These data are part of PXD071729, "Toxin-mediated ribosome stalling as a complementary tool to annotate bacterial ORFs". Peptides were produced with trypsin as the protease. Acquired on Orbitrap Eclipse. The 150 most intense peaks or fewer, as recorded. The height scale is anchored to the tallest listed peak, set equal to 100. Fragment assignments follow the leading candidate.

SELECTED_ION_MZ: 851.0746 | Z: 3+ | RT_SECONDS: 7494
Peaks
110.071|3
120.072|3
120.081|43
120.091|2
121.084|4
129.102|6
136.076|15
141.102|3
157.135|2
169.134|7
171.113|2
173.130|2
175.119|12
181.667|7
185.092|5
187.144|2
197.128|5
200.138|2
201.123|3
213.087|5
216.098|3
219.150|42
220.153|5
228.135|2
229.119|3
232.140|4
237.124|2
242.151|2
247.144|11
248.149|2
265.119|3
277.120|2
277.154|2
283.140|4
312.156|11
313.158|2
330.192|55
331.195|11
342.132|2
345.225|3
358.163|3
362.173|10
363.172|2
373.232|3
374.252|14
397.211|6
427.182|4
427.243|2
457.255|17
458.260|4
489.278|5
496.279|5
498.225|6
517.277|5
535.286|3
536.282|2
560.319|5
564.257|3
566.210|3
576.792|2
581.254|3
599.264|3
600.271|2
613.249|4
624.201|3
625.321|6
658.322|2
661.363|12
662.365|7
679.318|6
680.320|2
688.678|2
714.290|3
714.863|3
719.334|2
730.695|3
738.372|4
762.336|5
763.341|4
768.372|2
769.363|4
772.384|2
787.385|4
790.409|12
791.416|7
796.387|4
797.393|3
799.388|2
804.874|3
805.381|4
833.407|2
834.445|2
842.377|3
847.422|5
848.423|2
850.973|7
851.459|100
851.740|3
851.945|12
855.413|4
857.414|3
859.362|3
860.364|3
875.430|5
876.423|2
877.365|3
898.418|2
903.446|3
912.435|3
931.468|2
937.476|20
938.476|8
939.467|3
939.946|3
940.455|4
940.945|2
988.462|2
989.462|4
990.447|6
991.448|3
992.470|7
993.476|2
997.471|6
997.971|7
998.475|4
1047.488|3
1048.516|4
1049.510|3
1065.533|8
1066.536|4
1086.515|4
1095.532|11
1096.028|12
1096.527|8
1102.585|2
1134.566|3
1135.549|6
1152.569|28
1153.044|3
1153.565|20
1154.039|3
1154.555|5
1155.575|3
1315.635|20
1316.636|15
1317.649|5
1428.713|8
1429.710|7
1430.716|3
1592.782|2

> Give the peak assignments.
ion	m/z
y1	175.119
y3	374.252
y4	489.278
y5	560.319
y6	661.363
y7	790.409
y8	937.476
y9	1065.533
y10	1152.569
y10 2+	576.792
y11	1315.635
y11 2+	658.322
y12	1428.713
y12 2+	714.863
y13 2+	796.387
y16 2+	939.946
y17 2+	997.471
y19 2+	1095.532
y20 2+	1153.044
b2	247.144
b3	362.173
y7-H2O	772.384
y9-NH3	1048.516
y10-H2O	1134.566
y10-NH3	1135.549
y13-H2O 2+	787.385
y17-H2O 2+	988.462
y19-H2O 2+	1086.515
a2	219.150
int(PV-CO)	169.134
int(DP-CO)	185.092
int(PV)	197.128
int(DP)	213.087
int(SQ)	216.098
int(TY-CO)	237.124
int(TY)	265.119
int(FE)	277.120
int(YL)	277.154
int(VDP)	312.156
int(DPVD)	427.182
int(PVDGE)	498.225
F immonium	120.081
Y immonium	136.076
F immonium isotope	121.084
a2 isotope	220.153
b2 isotope	248.149
int(VDP) isotope	313.158
y6 isotope	662.365
y7 isotope	791.416
y8 isotope	938.476
y16 2+ isotope	940.455
y17 2+ isotope	997.971
y17 2+ 2nd isotope	998.475
y9 isotope	1066.536
y19 2+ isotope	1096.028
y19 2+ 2nd isotope	1096.527
y10 isotope	1153.565
y11 isotope	1316.636
y11 2nd isotope	1317.649
y12 isotope	1429.710
y12 2nd isotope	1430.716

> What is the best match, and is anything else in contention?
FVDPVDGETYLYSQFETADAKR
Certainty: 99%

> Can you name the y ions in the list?
y1, y3, y4, y5, y6, y7, y8, y9, y10, y11, y12, y13, y16, y17, y19 and y20.

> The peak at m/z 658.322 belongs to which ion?
Identity of m/z 658.322: y11 2+ - the last 11 residues (YSQFETADAKR), charge 2+.